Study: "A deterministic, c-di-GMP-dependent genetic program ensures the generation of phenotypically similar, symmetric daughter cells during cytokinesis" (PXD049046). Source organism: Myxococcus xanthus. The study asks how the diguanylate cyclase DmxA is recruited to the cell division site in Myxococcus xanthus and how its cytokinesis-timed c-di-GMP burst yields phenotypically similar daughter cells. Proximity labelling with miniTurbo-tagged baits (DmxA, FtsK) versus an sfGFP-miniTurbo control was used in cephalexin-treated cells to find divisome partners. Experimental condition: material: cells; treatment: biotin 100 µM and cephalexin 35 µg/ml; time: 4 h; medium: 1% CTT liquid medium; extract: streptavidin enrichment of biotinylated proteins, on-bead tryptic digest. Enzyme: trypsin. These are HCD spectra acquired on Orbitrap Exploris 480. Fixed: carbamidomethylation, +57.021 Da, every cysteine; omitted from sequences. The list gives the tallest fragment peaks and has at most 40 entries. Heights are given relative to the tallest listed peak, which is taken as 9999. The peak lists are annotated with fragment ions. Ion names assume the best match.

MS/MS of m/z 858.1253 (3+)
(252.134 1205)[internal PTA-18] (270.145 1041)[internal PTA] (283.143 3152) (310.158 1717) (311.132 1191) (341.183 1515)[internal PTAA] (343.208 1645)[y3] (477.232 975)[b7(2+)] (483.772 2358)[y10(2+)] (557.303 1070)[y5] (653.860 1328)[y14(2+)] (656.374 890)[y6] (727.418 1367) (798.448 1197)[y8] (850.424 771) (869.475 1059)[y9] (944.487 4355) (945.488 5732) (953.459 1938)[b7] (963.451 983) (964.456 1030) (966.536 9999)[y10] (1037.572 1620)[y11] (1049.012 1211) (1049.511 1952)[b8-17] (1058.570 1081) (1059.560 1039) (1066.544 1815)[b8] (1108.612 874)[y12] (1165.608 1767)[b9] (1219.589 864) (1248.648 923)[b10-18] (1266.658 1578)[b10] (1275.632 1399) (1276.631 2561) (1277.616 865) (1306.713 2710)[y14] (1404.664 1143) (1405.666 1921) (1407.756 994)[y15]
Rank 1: LMEGPAK[Biotin]LVTPTAAPAAAVVDAPR
Est. probability: 0.80
Other possibilities: none
Measured neutral mass: 2571.354 Da